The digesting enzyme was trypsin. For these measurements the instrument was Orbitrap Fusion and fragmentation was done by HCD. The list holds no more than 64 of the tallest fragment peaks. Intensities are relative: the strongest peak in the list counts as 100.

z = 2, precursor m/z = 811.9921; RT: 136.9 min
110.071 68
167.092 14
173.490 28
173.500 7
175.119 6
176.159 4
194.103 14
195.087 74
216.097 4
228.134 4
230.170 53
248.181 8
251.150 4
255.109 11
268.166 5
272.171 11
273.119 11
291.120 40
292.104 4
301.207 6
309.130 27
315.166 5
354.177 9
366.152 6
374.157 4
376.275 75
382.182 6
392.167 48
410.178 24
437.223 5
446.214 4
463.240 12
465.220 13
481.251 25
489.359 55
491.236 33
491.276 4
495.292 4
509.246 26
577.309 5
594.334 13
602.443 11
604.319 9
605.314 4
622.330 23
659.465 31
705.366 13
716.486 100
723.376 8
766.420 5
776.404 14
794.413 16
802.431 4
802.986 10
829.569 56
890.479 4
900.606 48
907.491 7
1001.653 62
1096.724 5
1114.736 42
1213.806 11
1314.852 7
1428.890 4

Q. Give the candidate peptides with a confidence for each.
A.
* HGNTVLTALGGILK[+229.1629], probability 99%

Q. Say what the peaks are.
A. {"110.071": "immonium H", "167.092": "a2", "195.087": "b2", "216.097": "NT internal", "228.134": "LGG internal", "230.170": "cleaved tag", "255.109": "GNT-H2O internal", "273.119": "GNT internal", "291.120": "b3-H2O", "292.104": "b3-NH3", "309.130": "b3", "315.166": "NTV internal", "376.275": "y1", "382.182": "a4", "392.167": "b4-H2O", "410.178": "b4", "481.251": "a5", "489.359": "y2", "491.236": "b5-H2O", "509.246": "b5", "594.334": "a6", "602.443": "y3", "604.319": "b6-H2O", "622.330": "b6", "659.465": "y4", "705.366": "b7-H2O", "716.486": "y5", "723.376": "b7", "766.420": "a8", "776.404": "b8-H2O", "794.413": "b8", "802.986": "prec-H2O++", "829.569": "y6", "890.479": "b9-NH3", "900.606": "y7", "907.491": "b9", "1001.653": "y8", "1096.724": "y9-H2O", "1114.736": "y9", "1213.806": "y10", "1314.852": "y11", "1428.890": "y12"}

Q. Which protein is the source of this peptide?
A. Myoglobin (MB, P02189), residues 65 to 78; number of other genes with the same peptide: 4.